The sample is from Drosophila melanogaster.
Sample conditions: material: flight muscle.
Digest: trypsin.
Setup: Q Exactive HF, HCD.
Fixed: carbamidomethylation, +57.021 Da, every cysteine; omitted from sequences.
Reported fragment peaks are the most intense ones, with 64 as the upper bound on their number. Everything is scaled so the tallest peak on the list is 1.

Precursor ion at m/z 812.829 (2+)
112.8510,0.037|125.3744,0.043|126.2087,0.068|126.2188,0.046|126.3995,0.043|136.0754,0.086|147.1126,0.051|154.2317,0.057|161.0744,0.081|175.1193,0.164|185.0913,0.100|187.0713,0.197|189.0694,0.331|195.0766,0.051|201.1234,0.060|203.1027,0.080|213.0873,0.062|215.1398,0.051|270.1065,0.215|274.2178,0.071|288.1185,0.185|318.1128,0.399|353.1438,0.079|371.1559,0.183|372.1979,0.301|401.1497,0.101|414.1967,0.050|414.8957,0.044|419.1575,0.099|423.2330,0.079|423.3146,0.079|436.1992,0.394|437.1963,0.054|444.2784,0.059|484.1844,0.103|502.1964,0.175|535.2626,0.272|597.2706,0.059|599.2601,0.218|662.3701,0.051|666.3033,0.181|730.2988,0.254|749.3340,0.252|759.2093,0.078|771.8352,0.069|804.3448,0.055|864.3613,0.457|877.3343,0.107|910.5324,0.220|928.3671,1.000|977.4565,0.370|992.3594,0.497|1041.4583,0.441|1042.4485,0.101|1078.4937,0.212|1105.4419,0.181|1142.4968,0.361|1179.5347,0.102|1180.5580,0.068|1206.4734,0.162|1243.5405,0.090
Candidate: MGETTIDM(ox)MYGGM(ox)R
Match confidence: 95%
Calculated mass: 1623.6401 Da
Backbone bonds with an ion: 10 of 13
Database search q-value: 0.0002
Neutral mass: 1623.643 Da
Labelled peaks: y8-CH4SO (928.37), y8 (992.36), b3 (318.11), y4 (436.20), y10-CH4SO (1142.50), b2 (189.07), y4-CH4SO (372.20), y5-CH4SO (535.26), y6 (730.30), y5 (599.26), internal-GET-H2O (270.11), internal-GET (288.12), y6-CH4SO (666.30), y9 (1105.44), b5-H2O (502.20), y1 (175.12), y10 (1206.47), y7 (877.33), b4-H2O (401.15), b4 (419.16), y11-CH4SO (1243.54), immonium Y (136.08), a2 (161.07)